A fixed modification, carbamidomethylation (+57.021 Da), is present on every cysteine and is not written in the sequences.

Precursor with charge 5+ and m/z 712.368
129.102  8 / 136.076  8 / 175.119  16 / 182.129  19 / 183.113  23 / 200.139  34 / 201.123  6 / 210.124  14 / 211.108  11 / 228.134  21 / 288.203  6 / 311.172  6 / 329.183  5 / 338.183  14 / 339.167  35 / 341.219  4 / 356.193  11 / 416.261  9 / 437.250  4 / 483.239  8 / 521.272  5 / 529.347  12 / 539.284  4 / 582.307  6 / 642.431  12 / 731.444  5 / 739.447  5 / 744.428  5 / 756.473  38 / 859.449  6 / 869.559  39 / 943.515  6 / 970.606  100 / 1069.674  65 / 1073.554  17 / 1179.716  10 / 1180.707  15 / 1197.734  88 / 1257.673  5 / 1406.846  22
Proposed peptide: GPLRPNHSVDLALSAIYQHGPEDFPDKTDVIR
Probability: 60%
Precursor neutral mass: 3556.804 Da
Fragment annotation:
129.102  8 ? / 136.076  8 Imm-Y / 175.119  16 y1 / 182.129  19 ? / 183.113  23 ? / 200.139  34 ? / 201.123  6 ? / 210.124  14 ? / 211.108  11 ? / 228.134  21 ? / 288.203  6 y2 / 311.172  6 ? / 329.183  5 ? / 338.183  14 ? / 339.167  35 ? / 341.219  4 ? / 356.193  11 ? / 416.261  9 ? / 437.250  4 ? / 483.239  8 ? / 521.272  5 ? / 529.347  12 ? / 539.284  4 ? / 582.307  6 ? / 642.431  12 ? / 731.444  5 y6 / 739.447  5 ? / 744.428  5 ? / 756.473  38 ? / 859.449  6 b8 / 869.559  39 ? / 943.515  6 y8 / 970.606  100 ? / 1069.674  65 ? / 1073.554  17 b10 / 1179.716  10 ? / 1180.707  15 ? / 1197.734  88 ? / 1257.673  5 b12 / 1406.846  22 ?
Another precursor seems to contribute: QVQVTLNLLQLR (2+), giving 228.134 b2, 356.193 b3, 416.261 y3, 529.347 y4, 642.431 y5, 756.473 y6, 869.559 y7, 970.606 y8, 1069.674 y9, 1197.734 y10

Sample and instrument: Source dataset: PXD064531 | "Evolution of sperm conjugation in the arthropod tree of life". Experimental condition: organism: Cuerna striata; material: spermatostyles (pooled from several males); extract: SDS-PAGE gel slice, in-gel tryptic digest; fraction: gel slice 2. Enzyme used for proteolysis: trypsin. The experiment used Orbitrap Fusion Lumos as its mass spectrometer.